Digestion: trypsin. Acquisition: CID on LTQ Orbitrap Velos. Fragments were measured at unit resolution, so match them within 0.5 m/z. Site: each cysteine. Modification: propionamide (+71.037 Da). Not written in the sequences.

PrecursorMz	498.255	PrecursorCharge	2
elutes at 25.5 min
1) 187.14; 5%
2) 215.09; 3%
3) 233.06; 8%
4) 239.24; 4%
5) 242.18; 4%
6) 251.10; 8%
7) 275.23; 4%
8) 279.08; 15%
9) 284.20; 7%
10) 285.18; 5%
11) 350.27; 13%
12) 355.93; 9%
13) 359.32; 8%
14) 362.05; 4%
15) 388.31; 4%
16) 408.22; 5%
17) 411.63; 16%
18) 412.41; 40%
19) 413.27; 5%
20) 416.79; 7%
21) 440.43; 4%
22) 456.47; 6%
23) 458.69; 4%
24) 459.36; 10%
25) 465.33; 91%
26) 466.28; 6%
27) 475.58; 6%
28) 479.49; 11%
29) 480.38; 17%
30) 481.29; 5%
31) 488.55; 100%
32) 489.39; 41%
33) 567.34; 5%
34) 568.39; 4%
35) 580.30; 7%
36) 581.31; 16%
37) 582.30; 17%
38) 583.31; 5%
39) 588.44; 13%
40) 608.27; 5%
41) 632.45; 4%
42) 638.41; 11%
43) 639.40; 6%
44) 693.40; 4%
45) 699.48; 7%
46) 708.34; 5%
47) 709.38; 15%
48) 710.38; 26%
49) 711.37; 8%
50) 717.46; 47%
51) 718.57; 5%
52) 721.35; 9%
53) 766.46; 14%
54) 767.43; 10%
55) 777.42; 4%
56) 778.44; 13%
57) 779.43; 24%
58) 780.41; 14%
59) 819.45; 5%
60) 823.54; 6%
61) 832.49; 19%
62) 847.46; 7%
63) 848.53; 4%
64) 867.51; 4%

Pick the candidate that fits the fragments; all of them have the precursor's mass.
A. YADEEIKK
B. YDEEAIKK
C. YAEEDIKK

Answer: B, YDEEAIKK. Matched fragment ions of the b and y series: 8 for A, 12 for B and 7 for C.

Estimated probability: 0.99
Peaks accounted for: 251.10 -> a2, 275.23 -> y2, 279.08 -> b2, 350.27 -> y6-H2O++, 388.31 -> y3, 408.22 -> b3, 459.36 -> y4, 580.30 -> a5, 588.44 -> y5, 608.27 -> b5, 693.40 -> a6, 699.48 -> y6-H2O, 717.46 -> y6, 718.57 -> y6 isotope, 721.35 -> b6, 832.49 -> y7